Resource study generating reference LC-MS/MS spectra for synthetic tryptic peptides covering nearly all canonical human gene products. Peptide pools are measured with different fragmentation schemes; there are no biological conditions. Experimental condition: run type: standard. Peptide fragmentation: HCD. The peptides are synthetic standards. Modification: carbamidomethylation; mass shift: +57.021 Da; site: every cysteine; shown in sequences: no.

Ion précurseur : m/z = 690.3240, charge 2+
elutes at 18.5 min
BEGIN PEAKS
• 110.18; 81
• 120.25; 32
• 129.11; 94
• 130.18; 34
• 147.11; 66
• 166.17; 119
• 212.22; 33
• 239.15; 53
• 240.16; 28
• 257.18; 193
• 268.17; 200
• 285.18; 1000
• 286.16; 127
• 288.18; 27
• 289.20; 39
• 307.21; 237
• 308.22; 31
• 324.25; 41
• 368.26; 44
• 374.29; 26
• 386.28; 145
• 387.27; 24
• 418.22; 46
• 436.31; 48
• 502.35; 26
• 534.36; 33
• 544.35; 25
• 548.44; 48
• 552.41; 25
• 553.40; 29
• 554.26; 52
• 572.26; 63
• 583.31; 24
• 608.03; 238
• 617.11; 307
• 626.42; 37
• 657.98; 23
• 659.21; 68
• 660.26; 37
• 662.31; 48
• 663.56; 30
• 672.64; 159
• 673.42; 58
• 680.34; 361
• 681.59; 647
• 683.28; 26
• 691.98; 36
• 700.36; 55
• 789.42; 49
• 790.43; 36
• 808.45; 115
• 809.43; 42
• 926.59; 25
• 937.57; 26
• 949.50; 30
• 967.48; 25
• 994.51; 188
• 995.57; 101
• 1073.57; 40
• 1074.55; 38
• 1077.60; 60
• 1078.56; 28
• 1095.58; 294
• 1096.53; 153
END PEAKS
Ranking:
1) FHTGEKPFECK 0.60
2) other 0.40
Measured neutral mass: 1378.633 Da
Ions assigned: y5-18 (662.31)